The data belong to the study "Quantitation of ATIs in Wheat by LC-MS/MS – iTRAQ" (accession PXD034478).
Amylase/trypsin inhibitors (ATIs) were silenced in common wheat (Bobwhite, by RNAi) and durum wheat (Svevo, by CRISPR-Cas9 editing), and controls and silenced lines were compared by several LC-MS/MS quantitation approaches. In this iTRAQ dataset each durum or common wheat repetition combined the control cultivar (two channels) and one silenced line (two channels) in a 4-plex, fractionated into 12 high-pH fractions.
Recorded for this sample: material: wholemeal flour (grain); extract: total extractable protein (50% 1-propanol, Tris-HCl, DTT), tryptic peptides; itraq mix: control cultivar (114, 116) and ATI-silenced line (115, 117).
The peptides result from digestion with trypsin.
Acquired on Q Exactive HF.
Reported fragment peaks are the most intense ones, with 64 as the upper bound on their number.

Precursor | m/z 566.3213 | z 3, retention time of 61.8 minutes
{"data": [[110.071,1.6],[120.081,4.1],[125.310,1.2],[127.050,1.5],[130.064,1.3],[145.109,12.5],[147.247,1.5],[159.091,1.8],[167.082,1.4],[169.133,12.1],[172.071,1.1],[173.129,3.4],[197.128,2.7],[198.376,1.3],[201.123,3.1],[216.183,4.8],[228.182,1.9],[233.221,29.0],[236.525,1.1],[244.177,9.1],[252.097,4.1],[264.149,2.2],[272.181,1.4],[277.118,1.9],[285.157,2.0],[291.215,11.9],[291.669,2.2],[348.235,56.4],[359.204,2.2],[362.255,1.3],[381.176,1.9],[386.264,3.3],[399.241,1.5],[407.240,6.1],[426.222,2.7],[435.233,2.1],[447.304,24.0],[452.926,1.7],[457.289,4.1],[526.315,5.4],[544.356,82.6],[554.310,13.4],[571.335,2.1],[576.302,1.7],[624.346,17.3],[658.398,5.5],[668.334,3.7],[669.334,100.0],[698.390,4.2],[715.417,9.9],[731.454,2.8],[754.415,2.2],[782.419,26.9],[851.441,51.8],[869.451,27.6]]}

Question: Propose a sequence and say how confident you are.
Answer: (+144.10)-VYFDISIGNPVGK(+144.10)
ID confidence: 0.99

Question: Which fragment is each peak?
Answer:
m/z 291.215: y1
m/z 348.235: y2
m/z 447.304: y3
m/z 544.356: y4
m/z 658.398: y5
m/z 715.417: y6
m/z 244.177: b1
m/z 407.240: b2
m/z 554.310: b3
m/z 669.334: b4
m/z 782.419: b5
m/z 869.451: b6
m/z 698.390: y6-NH3
m/z 851.441: b6-H2O
m/z 216.183: a1
m/z 526.315: a3
m/z 169.133: PV-CO internal
m/z 172.071: GN internal
m/z 173.129: IS-CO internal
m/z 197.128: PV internal
m/z 201.123: IS internal
m/z 285.157: IGN internal
m/z 120.081: imm F
m/z 145.109: tag ion

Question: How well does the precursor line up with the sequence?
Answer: With a calculated m/z of 566.3219, the error comes to -1.1 ppm.

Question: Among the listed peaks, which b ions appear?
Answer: b1, b2, b3, b4, b5 and b6.